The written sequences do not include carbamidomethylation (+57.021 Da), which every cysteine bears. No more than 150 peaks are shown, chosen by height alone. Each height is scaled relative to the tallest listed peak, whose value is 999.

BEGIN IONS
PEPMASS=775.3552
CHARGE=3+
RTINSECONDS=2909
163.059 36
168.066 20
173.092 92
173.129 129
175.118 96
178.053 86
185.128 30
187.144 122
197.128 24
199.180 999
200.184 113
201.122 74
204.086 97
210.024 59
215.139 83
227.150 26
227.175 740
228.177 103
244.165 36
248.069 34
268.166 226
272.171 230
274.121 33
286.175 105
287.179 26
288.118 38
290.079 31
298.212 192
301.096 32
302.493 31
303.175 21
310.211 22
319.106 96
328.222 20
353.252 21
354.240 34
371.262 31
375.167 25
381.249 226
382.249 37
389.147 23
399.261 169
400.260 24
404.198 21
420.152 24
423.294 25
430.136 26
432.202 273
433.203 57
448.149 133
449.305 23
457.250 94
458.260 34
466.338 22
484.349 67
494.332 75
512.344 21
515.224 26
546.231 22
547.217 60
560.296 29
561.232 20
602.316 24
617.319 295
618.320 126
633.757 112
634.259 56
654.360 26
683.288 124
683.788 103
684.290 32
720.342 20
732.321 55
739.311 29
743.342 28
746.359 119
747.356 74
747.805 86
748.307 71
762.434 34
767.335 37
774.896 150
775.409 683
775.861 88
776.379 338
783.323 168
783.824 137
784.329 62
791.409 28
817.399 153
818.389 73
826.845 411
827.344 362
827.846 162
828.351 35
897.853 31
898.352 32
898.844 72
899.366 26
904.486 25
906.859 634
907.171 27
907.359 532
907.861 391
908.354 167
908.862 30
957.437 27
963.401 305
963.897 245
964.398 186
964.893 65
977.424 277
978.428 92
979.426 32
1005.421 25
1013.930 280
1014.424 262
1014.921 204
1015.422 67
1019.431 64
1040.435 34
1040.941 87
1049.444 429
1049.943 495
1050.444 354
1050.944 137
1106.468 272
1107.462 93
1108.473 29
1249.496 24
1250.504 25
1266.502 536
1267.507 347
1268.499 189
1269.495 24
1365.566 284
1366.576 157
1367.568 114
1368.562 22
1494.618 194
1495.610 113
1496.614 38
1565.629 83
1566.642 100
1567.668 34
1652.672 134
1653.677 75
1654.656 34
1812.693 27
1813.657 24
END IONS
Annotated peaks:
173.092	AT internal
175.118	y1
185.128	LA internal
187.144	TL-CO internal
197.128	TL-H2O internal
199.180	a2
200.184	a2 M+1
215.139	TL internal
227.175	b2
228.177	b2 M+1
248.069	CS internal
268.166	LAT-H2O internal
272.171	y2
274.121	LC internal
286.175	LAT internal
287.179	LAT internal M+1
288.118	SAE internal
290.079	CQ[Deamidated] internal
298.212	b3
301.096	CSA-H2O internal
319.106	CSA internal
371.262	a4
375.167	TLC internal
381.249	b4-H2O
382.249	b4-H2O M+1
389.147	EVC internal
399.261	b4
400.260	b4 M+1
432.202	y3
433.203	y3 M+1
448.149	CSAE internal
484.349	a5
494.332	b5-H2O
512.344	b5
560.296	y4
617.319	y5
618.320	y5 M+1
633.757	y10²⁺
634.259	y10²⁺ M+1
654.360	b6-H2O
683.288	y11²⁺
683.788	y11²⁺ M+1
684.290	y11²⁺ M+2
746.359	y6
747.805	y12²⁺
748.307	y12²⁺ M+1
783.323	y13²⁺
783.824	y13²⁺ M+1
784.329	y13²⁺ M+2
817.399	y7
826.845	y14²⁺
827.344	y14²⁺ M+1
827.846	y14²⁺ M+2
828.351	y14²⁺ M+3
897.853	y15-H2O²⁺
898.352	y15-H2O²⁺ M+1
906.859	y15²⁺
907.359	y15²⁺ M+1
907.861	y15²⁺ M+2
963.401	y16²⁺
963.897	y16²⁺ M+1
964.398	y16²⁺ M+2
964.893	y16²⁺ M+3
977.424	y8
978.428	y8 M+1
979.426	y8 M+2
1005.421	y17-NH3²⁺
1013.930	y17²⁺
1014.424	y17²⁺ M+1
1014.921	y17²⁺ M+2
1015.422	y17²⁺ M+3
1040.435	y18-H2O²⁺
1040.941	y18-NH3²⁺
1049.444	y18²⁺
1049.943	y18²⁺ M+1
1050.444	y18²⁺ M+2
1050.944	y18²⁺ M+3
1106.468	y9
1107.462	y9 M+1
1108.473	y9 M+2
1266.502	y10
1267.507	y10 M+1
1365.566	y11
1366.576	y11 M+1
1367.568	y11 M+2
1368.562	y11 M+3
1494.618	y12
1495.610	y12 M+1
1496.614	y12 M+2
1652.672	y14
1653.677	y14 M+1
1812.693	y15
Putative IDs:
- LLATLCSAEVCQ[Deamidated]CAEGKCPR: almost certain, 99%
Modifications: deamidation on Q12 | Precursor error: +0.4 ppm | Backbone bonds with an ion: 18 of 19 | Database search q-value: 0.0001 | Neutral mass: 2323.044 Da | Stretches of unproven order: none

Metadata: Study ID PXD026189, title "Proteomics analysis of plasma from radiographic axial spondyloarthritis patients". The sample was prepared from Homo sapiens. Sample conditions: material: depleted plasma; treatment: adalimumab; clinical group: axial spondyloarthritis, non-responder. Digest: trypsin. Instrument = Q Exactive HF.